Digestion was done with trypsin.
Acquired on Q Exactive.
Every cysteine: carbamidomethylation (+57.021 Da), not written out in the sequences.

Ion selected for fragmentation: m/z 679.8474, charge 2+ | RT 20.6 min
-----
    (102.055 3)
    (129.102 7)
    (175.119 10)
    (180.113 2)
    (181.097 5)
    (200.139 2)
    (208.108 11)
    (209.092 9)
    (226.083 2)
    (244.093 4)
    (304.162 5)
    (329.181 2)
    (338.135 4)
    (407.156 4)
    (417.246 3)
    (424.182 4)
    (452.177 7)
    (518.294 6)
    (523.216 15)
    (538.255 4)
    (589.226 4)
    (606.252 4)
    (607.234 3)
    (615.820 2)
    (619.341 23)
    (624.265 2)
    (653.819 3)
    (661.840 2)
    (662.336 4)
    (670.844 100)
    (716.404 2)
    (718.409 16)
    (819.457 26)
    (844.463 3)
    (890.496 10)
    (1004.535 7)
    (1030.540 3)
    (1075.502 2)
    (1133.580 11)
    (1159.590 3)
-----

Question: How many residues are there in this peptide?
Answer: The peptide has 12 residues.

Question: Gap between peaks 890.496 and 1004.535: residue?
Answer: Gap: 114.039 | Match: asparagine (N) | Residue mass: 114.043

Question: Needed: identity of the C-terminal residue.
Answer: R, that is, arginine.

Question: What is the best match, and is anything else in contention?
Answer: QPENATVTTIER 0.99

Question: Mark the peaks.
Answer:
m/z 175.119: y(1)+
m/z 304.162: y(2)+
m/z 417.246: y(3)+
m/z 518.294: y(4)+
m/z 619.341: y(5)+
m/z 718.409: y(6)+
m/z 819.457: y(7)+
m/z 890.496: y(8)+
m/z 1004.535: y(9)+
m/z 1133.580: y(10)+
m/z 615.820: y(11)++
m/z 208.108: b(2)-H2O+
m/z 209.092: b(2)-NH3+
m/z 338.135: b(3)-NH3+
m/z 452.177: b(4)-NH3+
m/z 523.216: b(5)-NH3+
m/z 624.265: b(6)-NH3+
m/z 670.844: parent-H2O++
m/z 226.083: int EN-H2O
m/z 244.093: int EN
m/z 102.055: imm. E
Probable co-eluting peptide: AKEWQQTLAQR, charge 2, m/z 679.87; its peaks: b(2)+ 200.139, b(3)+ 329.181, y(6)+ 716.404, y(7)+ 844.463, y(8)+ 1030.540, y(9)+ 1159.590